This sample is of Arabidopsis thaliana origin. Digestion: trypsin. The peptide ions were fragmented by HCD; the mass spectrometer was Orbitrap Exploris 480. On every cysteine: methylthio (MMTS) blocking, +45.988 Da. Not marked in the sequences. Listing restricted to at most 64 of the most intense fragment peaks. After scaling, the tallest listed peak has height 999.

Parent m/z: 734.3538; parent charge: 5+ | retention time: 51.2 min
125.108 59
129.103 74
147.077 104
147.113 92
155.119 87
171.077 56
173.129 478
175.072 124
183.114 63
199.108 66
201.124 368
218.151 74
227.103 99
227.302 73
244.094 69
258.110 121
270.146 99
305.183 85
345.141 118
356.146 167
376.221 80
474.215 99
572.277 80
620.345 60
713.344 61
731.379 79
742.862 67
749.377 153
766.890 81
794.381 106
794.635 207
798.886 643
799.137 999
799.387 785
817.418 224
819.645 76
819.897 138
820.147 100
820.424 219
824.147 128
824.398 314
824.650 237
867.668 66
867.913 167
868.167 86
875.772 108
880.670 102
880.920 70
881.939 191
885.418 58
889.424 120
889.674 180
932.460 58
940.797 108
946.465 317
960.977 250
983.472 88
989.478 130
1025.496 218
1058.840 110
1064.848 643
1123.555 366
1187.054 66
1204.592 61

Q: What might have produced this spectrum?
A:
  LSSSTPEEPDHNKPVEGTETATRPATN[Deamidated]AELMASAK | 0.90

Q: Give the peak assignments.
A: y1 (147.11), y2 (218.15), y3 (305.18), y4 (376.22), y6 (620.35), y8 (820.42), y12 (1204.59), y14++ (731.38), y15++ (766.89), y16++ (817.42), y17++ (881.94), y18++ (932.46), y19++ (960.98), y20++ (1025.50), y22++ (1123.56), y25+++ (875.77), y27+++ (946.47), y28+++ (989.48), y30+++ (1064.85), b2 (201.12), y1-H2O (129.10), b2-H2O (183.11), b3-H2O (270.15), a2 (173.13), SS-CO internal (147.08), SS internal (175.07), TP internal (199.11), PE internal (227.10), PEE internal (356.15)

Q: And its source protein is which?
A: Nodulin-related protein 2 (At1g13930, Q9XI93), residues 11 to 45; the same sequence is also encoded elsewhere (other genes: 1).

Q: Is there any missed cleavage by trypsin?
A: The peptide contains none.

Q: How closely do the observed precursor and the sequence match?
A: m/z calculated: 734.3537. Resulting error: +0.2 ppm.